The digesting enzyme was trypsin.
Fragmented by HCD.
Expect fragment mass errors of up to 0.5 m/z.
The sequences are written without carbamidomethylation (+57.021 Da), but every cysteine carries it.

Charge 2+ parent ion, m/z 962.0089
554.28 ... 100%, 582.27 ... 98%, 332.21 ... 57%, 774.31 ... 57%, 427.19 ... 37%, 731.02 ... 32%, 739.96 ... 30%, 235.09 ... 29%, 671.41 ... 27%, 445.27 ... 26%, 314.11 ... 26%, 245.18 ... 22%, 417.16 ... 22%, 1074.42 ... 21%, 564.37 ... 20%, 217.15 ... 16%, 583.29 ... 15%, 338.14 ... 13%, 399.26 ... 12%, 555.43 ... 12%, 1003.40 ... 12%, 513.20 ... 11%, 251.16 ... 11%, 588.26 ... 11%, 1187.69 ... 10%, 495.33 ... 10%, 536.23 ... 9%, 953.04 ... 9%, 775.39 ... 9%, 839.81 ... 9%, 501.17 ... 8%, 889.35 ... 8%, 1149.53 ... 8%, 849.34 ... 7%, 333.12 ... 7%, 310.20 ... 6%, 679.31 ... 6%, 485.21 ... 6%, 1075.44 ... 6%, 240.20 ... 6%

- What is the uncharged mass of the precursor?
  The neutral mass is 1922.003 Da, from (m/z − 1.00728) × 2.

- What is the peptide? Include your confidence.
  PFSLHPGLANDSVSGGVIR, 0.99

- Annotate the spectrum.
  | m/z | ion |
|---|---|
| 554.28 | a_5 |
| 582.27 | b_5 |
| 332.21 | b_3 |
| 774.31 | y_8 |
| 427.19 | b_4-H2O |
| 731.02 | y_15-H2O^2 |
| 739.96 | y_15^2 |
| 671.41 | y_14^2 |
| 445.27 | b_4 |
| 314.11 | b_3-H2O |
| 245.18 | b_2 |
| 417.16 | a_4 |
| 1074.42 | y_11 |
| 564.37 | b_5-H2O |
| 217.15 | a_2 |
| 583.29 | b_5 M+1 |
| 1003.40 | y_10 |
| 588.26 | y_6 |
| 1187.69 | y_12 |
| 953.04 | prec-H2O^2 |
| 775.39 | y_8 M+1 |
| 839.81 | y_17^2 |
| 501.17 | y_5 |
| 889.35 | y_9 |
| 1149.53 | b_11 |
| 849.34 | b_8 |
| 679.31 | b_6 |
| 1075.44 | y_11 M+1 |

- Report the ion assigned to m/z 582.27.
  m/z 582.27 corresponds to b_5, i.e. the first 5 residues (PFSLH), charge 1+.

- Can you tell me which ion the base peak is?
  m/z 554.28 = a_5; the first 5 residues (PFSLH), charge 1+, minus CO.